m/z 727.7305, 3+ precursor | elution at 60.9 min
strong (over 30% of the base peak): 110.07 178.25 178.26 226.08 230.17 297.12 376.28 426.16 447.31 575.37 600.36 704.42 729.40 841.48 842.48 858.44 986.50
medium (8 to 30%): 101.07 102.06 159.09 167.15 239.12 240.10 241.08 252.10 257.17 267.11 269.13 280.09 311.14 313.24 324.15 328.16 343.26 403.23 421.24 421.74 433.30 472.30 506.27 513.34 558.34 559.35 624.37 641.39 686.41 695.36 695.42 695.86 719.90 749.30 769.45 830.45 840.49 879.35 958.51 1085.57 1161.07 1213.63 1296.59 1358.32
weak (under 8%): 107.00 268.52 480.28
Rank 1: [+229.1629]-LEQEEQVQQAQQHK[+229.1629] - near certain, 99%
Chemical formula: C87[13C]8H155N25[15N]2O31; Share of listed intensity explained: 40%; From protein: Peptidase U32 (Dhaf_0229, B8G0M8); Location: 545-558; Species: Desulfitobacterium hafniense; Observed mass: 2180.170 Da
Peak annotations: y1 at 376.28; y2 at 513.34; y2^2+ at 257.17; y3 at 641.39; y4 at 769.45; y5 at 840.49; b1 at 343.26; b2 at 472.30; b3 at 600.36; b4 at 729.40; b5 at 858.44; b6 at 986.50; b7 at 1085.57; b8 at 1213.63; y3-NH3 at 624.37; a5 at 830.45; a6 at 958.51; internal-QQA at 328.16; immonium Q at 101.07; immonium E at 102.06; immonium H at 110.07; whole tag at 230.17

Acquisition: Organism of origin: Desulfitobacterium hafniense DCB-2. Recorded for this sample: strain: DCB-2; material: cells; extract: OFF-Gel peptide fraction; fraction: 02. Enzyme used for proteolysis: trypsin. Instrument used: Orbitrap Fusion Lumos. Fragmentation used: HCD.